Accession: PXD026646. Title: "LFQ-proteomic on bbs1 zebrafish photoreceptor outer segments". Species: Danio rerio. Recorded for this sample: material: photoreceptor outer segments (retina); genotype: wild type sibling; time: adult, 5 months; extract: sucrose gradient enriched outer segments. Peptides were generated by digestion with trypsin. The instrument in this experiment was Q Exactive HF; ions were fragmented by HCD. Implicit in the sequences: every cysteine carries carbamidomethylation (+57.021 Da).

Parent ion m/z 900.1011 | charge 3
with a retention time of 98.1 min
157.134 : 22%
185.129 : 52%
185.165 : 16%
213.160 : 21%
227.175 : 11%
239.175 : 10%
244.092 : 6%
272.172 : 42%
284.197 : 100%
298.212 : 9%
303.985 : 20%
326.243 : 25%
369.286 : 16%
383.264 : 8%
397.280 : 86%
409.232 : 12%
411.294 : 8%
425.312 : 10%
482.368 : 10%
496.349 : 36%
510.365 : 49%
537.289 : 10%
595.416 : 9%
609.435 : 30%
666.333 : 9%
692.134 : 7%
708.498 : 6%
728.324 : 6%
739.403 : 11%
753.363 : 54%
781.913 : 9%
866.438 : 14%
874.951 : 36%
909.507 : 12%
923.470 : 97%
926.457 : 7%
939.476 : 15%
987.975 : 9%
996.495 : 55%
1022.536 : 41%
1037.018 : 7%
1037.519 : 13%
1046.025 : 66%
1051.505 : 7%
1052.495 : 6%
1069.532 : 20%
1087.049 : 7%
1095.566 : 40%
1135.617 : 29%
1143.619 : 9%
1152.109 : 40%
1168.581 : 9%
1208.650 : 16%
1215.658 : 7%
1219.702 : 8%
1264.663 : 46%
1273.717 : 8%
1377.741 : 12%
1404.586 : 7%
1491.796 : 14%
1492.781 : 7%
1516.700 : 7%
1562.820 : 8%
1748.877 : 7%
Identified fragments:
* 739.403 = y_7
* 909.507 = y_9 +GI
* 1069.532 = y_10 +C
* 1748.877 = y_16
* 874.951 = y_16 2+
* 1516.700 = b_13
* 1051.505 = y_10-H2O
* 1052.495 = y_10-NH3
* 866.438 = y_16-NH3 2+
Interpretation: ADQELMVYSHDNIICGITSVAFSK
How sure: tentative, 60%
Competing matches: none of these (tentative, 40%)